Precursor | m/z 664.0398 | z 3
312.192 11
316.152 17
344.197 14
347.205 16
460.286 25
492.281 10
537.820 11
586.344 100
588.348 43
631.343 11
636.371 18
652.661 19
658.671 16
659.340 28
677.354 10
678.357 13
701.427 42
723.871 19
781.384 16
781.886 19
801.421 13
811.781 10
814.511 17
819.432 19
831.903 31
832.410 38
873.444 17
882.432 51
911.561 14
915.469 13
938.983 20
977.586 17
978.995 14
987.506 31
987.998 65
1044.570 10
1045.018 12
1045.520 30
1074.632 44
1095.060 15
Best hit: LSKYPETPPYLLQLATR [0.99]
Molecular formula: C93H148N22O26 | Theoretical neutral mass: 1989.0935 Da | Error: +2.0 ppm | Share of listed intensity explained: 39% | Bond coverage: 9 of 16 | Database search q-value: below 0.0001 | Protein's organism: Myxococcus xanthus | Neutral mass: 1989.098 Da
Assigned peaks: 312.19 b3-NH3+ | 347.21 y3+ | 460.29 y4+ | 492.28 b4+ | 537.82 y9++ | 586.34 y10++ | 588.35 y5+ | 701.43 y6+ | 801.42 b7-H2O+ | 814.51 y7+ | 819.43 b7+ | 977.59 y8+ | 1074.63 y9+

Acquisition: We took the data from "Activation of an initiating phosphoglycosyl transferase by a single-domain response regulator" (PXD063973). The biological source of the sample is Myxococcus xanthus DK 1622. Recorded for this sample: strain: DK1622 background; material: cells. Protein digestion was performed with trypsin. The fragmentation method was HCD, and the measurements were made on Orbitrap Exploris 480.